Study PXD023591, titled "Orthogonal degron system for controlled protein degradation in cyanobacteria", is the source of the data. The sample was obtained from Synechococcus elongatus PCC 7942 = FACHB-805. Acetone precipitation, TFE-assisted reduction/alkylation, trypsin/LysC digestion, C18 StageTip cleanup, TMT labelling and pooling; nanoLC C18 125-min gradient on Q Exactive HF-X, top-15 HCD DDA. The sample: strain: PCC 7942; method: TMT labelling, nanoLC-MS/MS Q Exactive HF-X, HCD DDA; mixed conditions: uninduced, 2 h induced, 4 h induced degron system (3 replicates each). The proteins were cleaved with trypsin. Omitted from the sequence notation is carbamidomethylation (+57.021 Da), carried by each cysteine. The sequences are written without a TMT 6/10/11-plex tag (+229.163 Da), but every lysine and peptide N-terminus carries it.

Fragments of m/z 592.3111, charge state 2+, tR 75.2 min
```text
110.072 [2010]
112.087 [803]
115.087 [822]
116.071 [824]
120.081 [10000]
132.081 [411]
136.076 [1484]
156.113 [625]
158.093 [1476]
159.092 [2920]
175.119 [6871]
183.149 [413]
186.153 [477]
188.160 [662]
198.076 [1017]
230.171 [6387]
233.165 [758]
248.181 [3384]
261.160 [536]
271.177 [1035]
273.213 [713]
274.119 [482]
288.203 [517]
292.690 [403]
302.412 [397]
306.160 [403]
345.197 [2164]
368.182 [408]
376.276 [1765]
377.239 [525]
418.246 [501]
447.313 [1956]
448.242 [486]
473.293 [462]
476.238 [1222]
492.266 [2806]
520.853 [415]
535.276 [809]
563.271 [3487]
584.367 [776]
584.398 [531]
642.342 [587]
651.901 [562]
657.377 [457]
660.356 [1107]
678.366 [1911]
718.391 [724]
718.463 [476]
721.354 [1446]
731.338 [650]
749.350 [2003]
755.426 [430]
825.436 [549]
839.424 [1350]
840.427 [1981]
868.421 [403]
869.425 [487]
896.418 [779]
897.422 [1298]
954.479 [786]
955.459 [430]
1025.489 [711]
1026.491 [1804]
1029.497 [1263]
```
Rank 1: DMSWFLR
How sure: 99%
Lower-ranked matches: -
Mods: only the fixed ones
Molecular formula: C52[13C]4H83N12[15N]O13S
Monoisotopic mass: 1182.6059 Da
Intensity explained: 55%
Cleavages seen: 6 of 6
Organism: Synechococcus sp.
Identified fragments: imm R-17 at 112.087; imm F at 120.081; y_1-17 at 158.093; imm W at 159.092; y_1 at 175.119; cleaved tag at 230.171; internal FL-28 at 233.165; internal FL at 261.160; y_2-17 at 271.177; internal SW at 274.119; y_2 at 288.203; b_1 at 345.197; y_3-17 at 418.246; a_2 at 448.242; b_2 at 476.238; a_3 at 535.276; b_3 at 563.271; a_4 at 721.354; b_4-18 at 731.338; b_4 at 749.350; y_6 at 839.424; a_5 at 868.421; b_5 at 896.418